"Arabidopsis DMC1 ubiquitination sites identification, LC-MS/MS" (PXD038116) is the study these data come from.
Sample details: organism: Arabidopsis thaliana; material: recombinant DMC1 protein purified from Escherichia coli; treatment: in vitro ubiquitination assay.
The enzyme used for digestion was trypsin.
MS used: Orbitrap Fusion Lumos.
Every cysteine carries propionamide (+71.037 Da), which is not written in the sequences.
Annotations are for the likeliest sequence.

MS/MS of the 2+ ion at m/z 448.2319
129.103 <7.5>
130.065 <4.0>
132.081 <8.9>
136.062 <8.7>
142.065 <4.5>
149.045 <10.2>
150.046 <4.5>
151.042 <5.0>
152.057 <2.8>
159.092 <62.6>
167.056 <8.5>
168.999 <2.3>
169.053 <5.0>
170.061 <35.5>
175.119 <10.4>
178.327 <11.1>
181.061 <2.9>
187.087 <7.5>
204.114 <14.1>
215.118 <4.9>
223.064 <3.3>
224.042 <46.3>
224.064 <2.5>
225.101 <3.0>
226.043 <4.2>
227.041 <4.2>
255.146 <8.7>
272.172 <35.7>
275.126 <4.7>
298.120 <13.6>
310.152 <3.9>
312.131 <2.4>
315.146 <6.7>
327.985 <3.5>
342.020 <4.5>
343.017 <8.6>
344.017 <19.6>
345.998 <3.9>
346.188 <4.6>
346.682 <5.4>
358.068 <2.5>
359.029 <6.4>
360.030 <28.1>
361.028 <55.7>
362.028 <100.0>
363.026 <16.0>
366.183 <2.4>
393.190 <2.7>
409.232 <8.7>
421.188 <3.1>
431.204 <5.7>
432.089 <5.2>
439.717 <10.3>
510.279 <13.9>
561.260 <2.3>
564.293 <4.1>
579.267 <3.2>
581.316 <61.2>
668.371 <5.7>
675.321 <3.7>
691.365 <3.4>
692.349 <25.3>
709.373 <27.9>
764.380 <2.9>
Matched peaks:
- y1, 175.119
- y2, 272.172
- y3, 409.232
- y4, 510.279
- y5, 581.316
- y6, 709.373
- b2, 315.146
- y2-NH3, 255.146
- y5-NH3, 564.293
- y6-H2O, 691.365
- y6-NH3, 692.349
- y6-H2O++, 346.188
- b2-NH3, 298.120
- p-NH3++, 439.717
- internal ATH, 310.152
- imm W, 159.092
Best match: WQATHPR 99%
Chemical formula: C40H58N14O10
Precursor error: +3.6 ppm
Intensity explained: 37%
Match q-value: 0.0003
Neutral mass: 894.449 Da
Stretches of unproven order: none